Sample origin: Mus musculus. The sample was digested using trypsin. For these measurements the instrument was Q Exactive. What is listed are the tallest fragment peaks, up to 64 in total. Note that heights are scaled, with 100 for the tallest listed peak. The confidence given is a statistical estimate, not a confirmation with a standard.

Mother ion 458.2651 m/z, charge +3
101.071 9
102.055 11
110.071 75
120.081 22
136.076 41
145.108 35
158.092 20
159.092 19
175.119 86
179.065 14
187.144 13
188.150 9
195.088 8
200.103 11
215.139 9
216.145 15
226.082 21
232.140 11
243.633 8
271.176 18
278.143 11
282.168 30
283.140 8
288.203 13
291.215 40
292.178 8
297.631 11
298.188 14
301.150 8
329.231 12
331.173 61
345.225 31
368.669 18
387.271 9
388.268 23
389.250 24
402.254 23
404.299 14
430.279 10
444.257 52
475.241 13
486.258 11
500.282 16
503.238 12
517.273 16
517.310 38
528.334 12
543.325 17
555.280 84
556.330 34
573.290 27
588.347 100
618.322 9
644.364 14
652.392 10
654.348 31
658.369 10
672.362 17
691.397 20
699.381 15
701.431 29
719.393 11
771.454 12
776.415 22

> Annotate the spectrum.
* 175.119 = y1
* 288.203 = y2
* 389.250 = y3
* 517.310 = y4
* 588.347 = y5
* 701.431 = y6
* 282.168 = b1
* 486.258 = b3
* 243.633 = b3^2
* 573.290 = b4
* 672.362 = b5
* 158.092 = y1-NH3
* 271.176 = y2-NH3
* 500.282 = y4-NH3
* 555.280 = b4-H2O
* 278.143 = b4-H2O^2
* 654.348 = b5-H2O
* 644.364 = a5
* 187.144 = internal TI-CO
* 200.103 = internal AQ
* 215.139 = internal TI
* 283.140 = internal AQT-H2O
* 301.150 = internal AQT
* 101.071 = imm. Q
* 110.071 = imm. H
* 120.081 = imm. F
* 145.108 = cleaved tag

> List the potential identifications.
[iTRAQ4plex]-HFGSVIAQTIR - 0.99

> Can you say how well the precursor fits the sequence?
Using the theoretical m/z of 458.2654, one obtains an error of -0.7 ppm.

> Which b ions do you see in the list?
b1, b3, b4 and b5.

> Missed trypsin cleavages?
No, none.